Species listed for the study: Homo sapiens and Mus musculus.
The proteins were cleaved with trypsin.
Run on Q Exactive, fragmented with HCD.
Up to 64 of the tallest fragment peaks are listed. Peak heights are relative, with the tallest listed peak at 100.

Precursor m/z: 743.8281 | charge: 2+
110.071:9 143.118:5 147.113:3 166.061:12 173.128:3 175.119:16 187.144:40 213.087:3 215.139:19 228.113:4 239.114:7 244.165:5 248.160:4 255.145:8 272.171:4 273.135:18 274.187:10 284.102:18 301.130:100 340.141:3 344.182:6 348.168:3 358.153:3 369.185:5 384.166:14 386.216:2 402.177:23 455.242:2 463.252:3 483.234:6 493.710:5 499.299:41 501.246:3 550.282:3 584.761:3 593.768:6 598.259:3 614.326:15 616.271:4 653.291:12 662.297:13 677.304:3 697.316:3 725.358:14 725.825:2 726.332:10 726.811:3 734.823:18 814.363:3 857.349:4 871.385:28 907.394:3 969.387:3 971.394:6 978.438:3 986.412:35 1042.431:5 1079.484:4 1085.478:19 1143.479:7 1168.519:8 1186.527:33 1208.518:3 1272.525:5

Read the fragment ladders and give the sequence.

The precursor's neutral mass is 1485.642 Da, given m/z 743.8281 and charge 2+.

Reading the y ions from the C-terminus, with water plus a proton (19.018) as the start:
y1 147.113: +128.095 = K
y2 248.160: +101.047 = T
y4 463.252: +215.092 = a gap that fits N + T, or Q + S (order open)
y5 550.282: +87.030 = S
y6 697.316: +147.034 = M(+15.99)
y7 857.349: +160.033 = C(+57.02)
y8 971.394: +114.045 = N
y9 1042.431: +71.037 = A
y10 1143.479: +101.048 = T
y11 1272.525: +129.046 = E
Beyond the last y ion, up to the whole peptide (MH+): 214.12 = a gap that fits L/I + T (order open)

b-ion series, N-terminus onward, starting at 1.007 (a proton):
b2 215.139: +214.132 = a gap that fits L/I + T (order open)
b3 344.182: +129.043 = E

Together the steps give <gap 214.132>ETANC(cam)M(ox)S<gap 215.092>TK, with each open stretch written as its mass.

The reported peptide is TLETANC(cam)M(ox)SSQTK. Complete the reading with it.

Gap 214.132 -> TL (214.132)
Gap 215.092 -> SQ (215.091)
Whole peptide: calculated 1485.644 Da, measured 1485.642.

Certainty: 0.99
Fragment matches: 147.113 = y1; 187.144 = a2; 215.139 = b2; 248.160 = y2; 344.182 = b3; 463.252 = y4; 550.282 = y5; 697.316 = y6; 734.823 = p-H2O++; 857.349 = y7; 907.394 = y8-CH4SO; 971.394 = y8; 978.438 = y9-CH4SO; 1042.431 = y9; 1079.484 = y10-CH4SO; 1143.479 = y10; 1208.518 = y11-CH4SO; 1272.525 = y11